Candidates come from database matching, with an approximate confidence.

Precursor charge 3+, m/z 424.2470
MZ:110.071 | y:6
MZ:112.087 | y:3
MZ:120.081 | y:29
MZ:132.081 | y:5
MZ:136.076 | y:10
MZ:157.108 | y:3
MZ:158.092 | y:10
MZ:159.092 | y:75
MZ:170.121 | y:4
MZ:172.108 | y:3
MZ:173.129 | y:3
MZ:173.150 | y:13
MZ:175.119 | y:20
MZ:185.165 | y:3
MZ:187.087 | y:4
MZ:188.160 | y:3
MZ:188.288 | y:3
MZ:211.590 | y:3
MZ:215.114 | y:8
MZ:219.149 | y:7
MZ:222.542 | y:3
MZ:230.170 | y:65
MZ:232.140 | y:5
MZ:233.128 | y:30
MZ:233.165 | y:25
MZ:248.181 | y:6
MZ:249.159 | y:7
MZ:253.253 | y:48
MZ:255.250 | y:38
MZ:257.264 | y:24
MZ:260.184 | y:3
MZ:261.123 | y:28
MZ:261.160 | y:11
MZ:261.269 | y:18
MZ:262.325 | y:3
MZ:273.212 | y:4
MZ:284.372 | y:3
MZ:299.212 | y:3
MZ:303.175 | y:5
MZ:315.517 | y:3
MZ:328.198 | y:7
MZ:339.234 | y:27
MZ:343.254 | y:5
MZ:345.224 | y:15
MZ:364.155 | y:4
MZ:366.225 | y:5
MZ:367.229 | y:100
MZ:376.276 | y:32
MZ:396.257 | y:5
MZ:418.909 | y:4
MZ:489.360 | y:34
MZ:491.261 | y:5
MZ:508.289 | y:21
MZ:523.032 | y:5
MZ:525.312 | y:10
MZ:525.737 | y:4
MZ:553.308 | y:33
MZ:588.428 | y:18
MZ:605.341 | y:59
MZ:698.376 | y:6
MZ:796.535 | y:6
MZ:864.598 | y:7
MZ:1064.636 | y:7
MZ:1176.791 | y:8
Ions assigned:
* 175.12 = y1
* 232.14 = y2
* 345.22 = y3
* 508.29 = y4
* 605.34 = y5
* 303.18 = y5^2+
* 367.23 = b1
* 553.31 = b2
* 157.11 = y1-H2O
* 158.09 = y1-NH3
* 215.11 = y2-NH3
* 328.20 = y3-NH3
* 491.26 = y4-NH3
* 339.23 = a1
* 525.31 = a2
* 233.13 = internal PY-CO
* 261.12 = internal PY
* 110.07 = Imm-H
* 112.09 = Imm-R-NH3
* 136.08 = Imm-Y
* 159.09 = Imm-W
* 230.17 = intact tag
Matches:
1. [+229.1629]-HWIPYIGR | secure, 99%
Modifications: a TMT 6/10/11-plex tag on the N-terminus
Elemental formula: C59[13C]4H92N15[15N]O12
Error: +0.5 ppm
Explained intensity: 56%
Measured neutral mass: 1269.719 Da
Residues the ladder does not order: none

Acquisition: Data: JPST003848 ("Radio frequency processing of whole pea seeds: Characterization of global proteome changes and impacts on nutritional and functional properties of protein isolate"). Species: Lathyrus oleraceus subsp. oleraceus. Sample conditions: material: seed protein isolate. Protease for the digest: trypsin. Measurements were performed with Q Exactive as the instrument.